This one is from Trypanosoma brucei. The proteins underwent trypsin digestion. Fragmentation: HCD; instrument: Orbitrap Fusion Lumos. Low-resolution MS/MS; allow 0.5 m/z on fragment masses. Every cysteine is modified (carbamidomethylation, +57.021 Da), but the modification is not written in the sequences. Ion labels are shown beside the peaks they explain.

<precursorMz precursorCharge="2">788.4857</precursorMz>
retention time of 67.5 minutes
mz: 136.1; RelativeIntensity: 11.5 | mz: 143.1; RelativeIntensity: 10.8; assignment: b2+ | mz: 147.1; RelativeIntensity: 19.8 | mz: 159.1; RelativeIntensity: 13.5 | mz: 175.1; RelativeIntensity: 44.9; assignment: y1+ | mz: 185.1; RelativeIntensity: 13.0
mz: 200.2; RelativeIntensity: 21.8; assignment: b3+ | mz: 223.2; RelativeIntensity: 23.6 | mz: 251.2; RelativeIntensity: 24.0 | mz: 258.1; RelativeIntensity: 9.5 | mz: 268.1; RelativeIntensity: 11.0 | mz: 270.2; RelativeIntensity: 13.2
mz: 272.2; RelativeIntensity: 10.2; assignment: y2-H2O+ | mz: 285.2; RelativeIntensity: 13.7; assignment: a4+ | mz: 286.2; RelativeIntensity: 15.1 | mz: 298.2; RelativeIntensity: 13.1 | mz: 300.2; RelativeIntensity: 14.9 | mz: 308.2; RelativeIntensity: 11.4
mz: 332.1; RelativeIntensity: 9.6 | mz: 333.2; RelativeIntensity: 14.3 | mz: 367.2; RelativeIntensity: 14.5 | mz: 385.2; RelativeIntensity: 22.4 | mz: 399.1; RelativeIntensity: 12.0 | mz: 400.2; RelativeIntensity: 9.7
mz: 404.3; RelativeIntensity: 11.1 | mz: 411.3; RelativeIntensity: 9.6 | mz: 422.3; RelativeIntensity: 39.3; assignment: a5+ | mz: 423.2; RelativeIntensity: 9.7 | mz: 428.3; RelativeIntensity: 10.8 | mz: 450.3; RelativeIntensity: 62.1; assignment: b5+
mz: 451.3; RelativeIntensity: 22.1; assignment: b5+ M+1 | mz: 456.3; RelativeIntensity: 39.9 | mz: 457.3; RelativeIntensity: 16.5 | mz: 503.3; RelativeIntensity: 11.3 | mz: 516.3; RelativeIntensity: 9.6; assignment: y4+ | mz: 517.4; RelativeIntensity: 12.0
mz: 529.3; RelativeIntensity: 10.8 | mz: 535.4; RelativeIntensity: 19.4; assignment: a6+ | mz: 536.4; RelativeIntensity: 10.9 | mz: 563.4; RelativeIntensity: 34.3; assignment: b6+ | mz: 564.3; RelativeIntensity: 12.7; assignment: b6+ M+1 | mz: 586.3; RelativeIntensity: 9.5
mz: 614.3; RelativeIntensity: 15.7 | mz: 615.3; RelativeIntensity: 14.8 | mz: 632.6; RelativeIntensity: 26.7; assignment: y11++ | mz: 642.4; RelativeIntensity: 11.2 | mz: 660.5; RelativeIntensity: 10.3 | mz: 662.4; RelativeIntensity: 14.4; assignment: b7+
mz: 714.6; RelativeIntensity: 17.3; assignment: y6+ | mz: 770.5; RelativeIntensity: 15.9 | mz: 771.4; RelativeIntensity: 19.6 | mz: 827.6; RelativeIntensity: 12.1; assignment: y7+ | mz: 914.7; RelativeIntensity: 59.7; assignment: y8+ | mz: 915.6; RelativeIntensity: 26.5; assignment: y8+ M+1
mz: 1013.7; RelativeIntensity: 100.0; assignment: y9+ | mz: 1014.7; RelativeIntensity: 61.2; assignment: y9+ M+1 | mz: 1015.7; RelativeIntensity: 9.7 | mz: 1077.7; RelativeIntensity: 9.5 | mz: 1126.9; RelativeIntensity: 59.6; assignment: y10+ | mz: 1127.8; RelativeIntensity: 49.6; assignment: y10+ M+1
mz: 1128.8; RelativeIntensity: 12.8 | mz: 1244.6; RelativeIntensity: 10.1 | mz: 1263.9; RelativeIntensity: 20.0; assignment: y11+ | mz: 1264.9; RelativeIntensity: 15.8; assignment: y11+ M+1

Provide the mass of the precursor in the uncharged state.
That works out to 1574.957 Da: (m/z − 1.00728) × 2.

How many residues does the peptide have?
Its length is 15 residues.

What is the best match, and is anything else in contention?
1. AAGLHIVSIVVLIDR, probability 99%

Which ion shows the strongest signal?
Assignment for m/z 1013.7: y9+, i.e. the last 9 residues (VSIVVLIDR), charge 1+.

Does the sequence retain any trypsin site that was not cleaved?
No missed cleavages.